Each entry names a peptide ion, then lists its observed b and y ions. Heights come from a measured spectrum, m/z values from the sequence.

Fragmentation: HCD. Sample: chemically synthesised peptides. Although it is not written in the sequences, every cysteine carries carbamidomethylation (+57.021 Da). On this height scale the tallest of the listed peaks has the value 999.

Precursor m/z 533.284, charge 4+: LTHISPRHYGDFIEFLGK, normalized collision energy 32
147.1128 217 y1
159.1128 37 y3^2+
204.1343 390 y2
215.1390 152 b2
232.6470 26 y4^2+
317.2183 209 y3
352.1979 192 b3
403.2376 16 b7^2+
426.5510 182 b11^3+
464.2867 270 y4
465.2820 149 b4
471.7670 51 b8^2+
475.5739 29 b12^3+
513.2686 22 b13^3+
513.2687 22 y9^2+
526.9403 43 y13^3+
552.3140 57 b5
553.2987 50 b9^2+
581.8094 52 b10^2+
593.3293 677 y5
605.3055 41 b15^3+
639.3229 999 b11^2+
639.3320 999 y16^3+
649.3668 27 b6
673.0145 28 y17^3+
706.4134 143 y6
712.8571 588 b12^2+
769.3992 70 b13^2+
833.4229 51 y14^2+
833.9205 125 b14^2+
853.4818 23 y7
889.9648 25 y15^2+
907.4547 18 b15^2+

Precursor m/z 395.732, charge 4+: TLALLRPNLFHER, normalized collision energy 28
175.1190 104 y1
215.1390 110 b2
221.1139 84 y3^2+
286.1761 9 b3
294.6481 57 y4^2+
304.1616 77 y2
351.1901 9 y5^2+
394.5561 39 y9^3+
432.2508 155 y10^3+
441.2205 300 y3
455.9298 266 y11^3+
456.7379 44 y7^2+
493.6245 8 y12^3+
534.7885 106 y8^2+
588.2889 161 y4
591.3306 999 y9^2+
647.8726 469 y10^2+
683.3911 241 y11^2+
701.3729 22 y5
815.4158 8 y6
912.4686 78 y7

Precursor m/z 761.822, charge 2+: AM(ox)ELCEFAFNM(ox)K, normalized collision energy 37
147.1128 126 y1
219.0798 999 b2
294.1482 385 y2
348.1224 903 b3
408.1911 426 y3
461.2065 88 b4
555.2595 261 y4
626.2966 239 y5
773.3651 159 y6
902.4077 91 y7
1062.4384 103 y8
1175.5223 44 y9
1304.5649 26 y10

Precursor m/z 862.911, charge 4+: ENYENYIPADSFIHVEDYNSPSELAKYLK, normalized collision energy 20
147.1128 15 y1
244.0928 65 b2
407.1561 96 b3
524.8055 19 y9^2+
536.1987 31 b4
650.2416 26 b5
813.3050 51 b6
828.9094 15 y14^2+
841.7516 999 y22^3+
878.4436 20 y15^2+
879.4463 296 y23^3+
926.3890 48 b7
933.8007 46 y24^3+
971.8150 44 y25^3+
1014.8292 17 y26^3+
1048.6038 15 y9
1069.1837 19 y27^3+
1077.0493 14 y18^2+
1262.1238 231 y22^2+
1318.6658 22 y23^2+

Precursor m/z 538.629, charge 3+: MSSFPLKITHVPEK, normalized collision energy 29
147.1128 200 y1
219.0798 193 b2
373.2082 741 y3
472.2766 40 y4
476.2847 36 y8^2+
532.8268 30 y9^2+
581.3531 858 y10^2+
609.3355 77 y5
654.8873 189 y11^2+
698.4034 306 y12^2+
710.3832 111 y6
741.9194 999 y13^2+
823.4672 104 y7
951.5622 71 y8
1161.6990 77 y10